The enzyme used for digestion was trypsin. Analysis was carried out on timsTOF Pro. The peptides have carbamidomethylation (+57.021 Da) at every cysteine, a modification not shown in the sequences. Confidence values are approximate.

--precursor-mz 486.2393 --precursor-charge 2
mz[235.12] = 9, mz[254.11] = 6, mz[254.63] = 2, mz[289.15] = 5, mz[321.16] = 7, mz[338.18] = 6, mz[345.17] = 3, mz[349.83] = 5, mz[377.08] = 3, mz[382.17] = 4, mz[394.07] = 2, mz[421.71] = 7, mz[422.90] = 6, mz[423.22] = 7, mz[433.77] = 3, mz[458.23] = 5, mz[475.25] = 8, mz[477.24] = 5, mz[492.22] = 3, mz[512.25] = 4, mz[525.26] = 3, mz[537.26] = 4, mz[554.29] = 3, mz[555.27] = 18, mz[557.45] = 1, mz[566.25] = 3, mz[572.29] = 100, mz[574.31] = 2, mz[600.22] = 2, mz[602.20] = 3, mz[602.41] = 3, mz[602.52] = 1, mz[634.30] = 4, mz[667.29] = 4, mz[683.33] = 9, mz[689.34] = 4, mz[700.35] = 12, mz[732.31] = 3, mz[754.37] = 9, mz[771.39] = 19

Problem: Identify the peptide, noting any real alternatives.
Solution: {"EAAQPHYR": 0.99}

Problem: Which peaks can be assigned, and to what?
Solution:
ion	m/z
int. PH	235.12
b3-H2O	254.11
y2-NH3	321.16
y2	338.18
b4-H2O	382.17
y7²⁺	421.71
y3	475.25
precursor-H2O²⁺	477.24
y4-H2O	554.29
y4-NH3	555.27
y4	572.29
b6	634.30
y5-NH3	683.33
y5	700.35
y6-NH3	754.37
y6	771.39

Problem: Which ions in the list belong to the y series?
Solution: y2, y3, y4, y5, y6 and y7.

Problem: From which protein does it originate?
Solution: AP endonuclease family 1 domain protein (BruAb1_0641, Q57EB8), residues 93 to 100.

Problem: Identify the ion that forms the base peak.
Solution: Peak m/z 572.29 -> y4: the last 4 residues (PHYR), charge 1+.